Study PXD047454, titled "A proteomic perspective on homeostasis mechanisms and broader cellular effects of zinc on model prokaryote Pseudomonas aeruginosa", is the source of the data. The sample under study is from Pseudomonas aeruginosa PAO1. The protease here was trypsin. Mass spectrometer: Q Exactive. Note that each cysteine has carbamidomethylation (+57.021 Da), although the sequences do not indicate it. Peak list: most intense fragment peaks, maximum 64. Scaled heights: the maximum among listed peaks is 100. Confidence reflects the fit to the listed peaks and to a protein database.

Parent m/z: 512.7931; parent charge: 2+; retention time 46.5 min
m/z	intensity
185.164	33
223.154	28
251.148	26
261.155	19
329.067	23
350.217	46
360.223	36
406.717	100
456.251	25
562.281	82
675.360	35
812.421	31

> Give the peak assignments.
y3 261.16, y4 360.22, y6 562.28, y7 675.36, y8 812.42, y8 2+ 406.72, y9 2+ 456.25, b3 350.22, a2 185.16, HI-CO internal 223.15, HI internal 251.15

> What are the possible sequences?
1) IVHISDVGGK, 0.99

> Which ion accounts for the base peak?
For m/z 406.717, the assignment is y8 2+: the last 8 residues (HISDVGGK), charge 2+.

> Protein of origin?
3-hydroxydecanoyl-[acyl-carrier-protein] dehydratase (fabA, O33877), residues 39 to 48.